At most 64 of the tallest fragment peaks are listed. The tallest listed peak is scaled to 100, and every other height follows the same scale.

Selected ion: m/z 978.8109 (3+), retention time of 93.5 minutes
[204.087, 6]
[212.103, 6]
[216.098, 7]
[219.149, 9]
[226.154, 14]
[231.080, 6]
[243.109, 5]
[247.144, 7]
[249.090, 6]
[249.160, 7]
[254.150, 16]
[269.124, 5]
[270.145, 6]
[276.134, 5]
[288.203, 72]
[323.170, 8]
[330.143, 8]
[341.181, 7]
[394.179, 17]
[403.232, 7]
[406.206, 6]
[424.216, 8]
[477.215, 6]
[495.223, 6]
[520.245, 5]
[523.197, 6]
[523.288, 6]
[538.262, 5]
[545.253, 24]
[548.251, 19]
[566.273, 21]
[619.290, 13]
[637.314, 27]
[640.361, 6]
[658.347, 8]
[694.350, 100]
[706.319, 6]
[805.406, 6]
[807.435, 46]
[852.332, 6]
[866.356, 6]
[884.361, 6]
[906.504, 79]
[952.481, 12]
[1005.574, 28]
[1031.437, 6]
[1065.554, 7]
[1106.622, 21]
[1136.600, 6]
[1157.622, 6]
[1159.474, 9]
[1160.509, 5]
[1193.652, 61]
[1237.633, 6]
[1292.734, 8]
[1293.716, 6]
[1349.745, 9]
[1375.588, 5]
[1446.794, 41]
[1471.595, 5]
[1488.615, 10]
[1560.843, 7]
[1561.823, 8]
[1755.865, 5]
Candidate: FVM[Oxidation]TAASC[Carbamidomethyl]FQSQNPGVSTVVLGAYDLR
Certainty: high, 99%
Mods: oxidation on M3 and carbamidomethylation on C8
Chemical formula: C128H200N34O41S2
Calculated monoisotopic mass: 2933.4052 Da
Precursor mass error: +1.9 ppm
Cleavages seen: 19 of 26
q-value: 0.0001
Protein match: Azurocidin (AZU1, P20160)
Protein's organism: Homo sapiens
Precursor neutral mass: 2933.411 Da
Order taken from the database: F1-V2, A6-C8, S11-Q12, G22-Y24, L26-R27
Peak annotations: internal NP at 212.103, internal QS at 216.098, a2 at 219.149, internal M[Oxidation]T-18 at 231.080, internal QN at 243.109, b2 at 247.144, internal M[Oxidation]T at 249.090, internal PGV at 254.150, internal NPG at 269.124, internal FQ at 276.134, y2 at 288.203, internal SQN at 330.143, internal PGVS at 341.181, b3 at 394.179, y3 at 403.232, b4-18 at 477.215, b4 at 495.223, internal SC[Carbamidomethyl]FQ at 523.197, b5-18 at 548.251, b5 at 566.273, b6-18 at 619.290, y6 at 694.350, b7-18 at 706.319, y7 at 807.435, b8-18 at 866.356, b8 at 884.361, y8 at 906.504, y18^2+ at 952.481, y9 at 1005.574, b9 at 1031.437, y10 at 1106.622, b10 at 1159.474, y11 at 1193.652, y12 at 1292.734, y13 at 1349.745, y14 at 1446.794, b13-17 at 1471.595, b13 at 1488.615, y15 at 1560.843

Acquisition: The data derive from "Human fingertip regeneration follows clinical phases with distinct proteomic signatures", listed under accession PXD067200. Derived from Homo sapiens. Cleavage enzyme: trypsin. The data come from Q Exactive HF.